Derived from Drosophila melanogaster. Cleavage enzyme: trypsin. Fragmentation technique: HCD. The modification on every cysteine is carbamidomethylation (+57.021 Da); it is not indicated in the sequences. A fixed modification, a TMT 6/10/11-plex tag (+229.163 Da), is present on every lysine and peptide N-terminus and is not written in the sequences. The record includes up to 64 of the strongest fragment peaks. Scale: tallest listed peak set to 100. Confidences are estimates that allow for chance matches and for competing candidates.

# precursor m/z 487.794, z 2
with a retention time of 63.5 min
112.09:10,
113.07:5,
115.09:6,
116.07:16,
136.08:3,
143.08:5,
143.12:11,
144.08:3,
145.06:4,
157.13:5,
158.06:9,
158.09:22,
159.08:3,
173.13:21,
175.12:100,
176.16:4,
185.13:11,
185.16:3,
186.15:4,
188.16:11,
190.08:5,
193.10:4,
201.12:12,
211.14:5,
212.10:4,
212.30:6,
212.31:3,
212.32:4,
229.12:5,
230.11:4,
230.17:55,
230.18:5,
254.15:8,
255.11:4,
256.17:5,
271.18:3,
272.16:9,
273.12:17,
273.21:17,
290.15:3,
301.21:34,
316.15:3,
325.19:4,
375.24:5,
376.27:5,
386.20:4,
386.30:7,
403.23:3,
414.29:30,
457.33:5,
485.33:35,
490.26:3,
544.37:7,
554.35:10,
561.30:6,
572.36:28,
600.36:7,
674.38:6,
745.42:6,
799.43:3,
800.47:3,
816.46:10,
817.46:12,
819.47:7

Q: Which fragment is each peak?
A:
- y1+, 175.12
- y2+, 290.15
- y3+, 403.23
- y4+, 490.26
- y5+, 561.30
- y6+, 674.38
- b1+, 301.21
- b2+, 414.29
- b3+, 485.33
- b4+, 572.36
- b6+, 800.47
- y1-NH3+, 158.09
- y2-NH3+, 273.12
- y3-NH3+, 386.20
- b4-H2O+, 554.35
- a1+, 273.21
- a2+, 386.30
- a3+, 457.33
- a4+, 544.37
- internal LA-CO, 157.13
- internal AS, 159.08
- internal SI-CO, 173.13
- internal LA, 185.13
- internal SI, 201.12
- internal ID, 229.12
- internal LAS-H2O, 254.15
- internal LAS, 272.16
- internal SID, 316.15
- R-NH3 immonium, 112.09
- intact tag, 230.17

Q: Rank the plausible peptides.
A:
  ALASIDR: almost certain, 99%

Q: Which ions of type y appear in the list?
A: y1, y2, y3, y4, y5 and y6.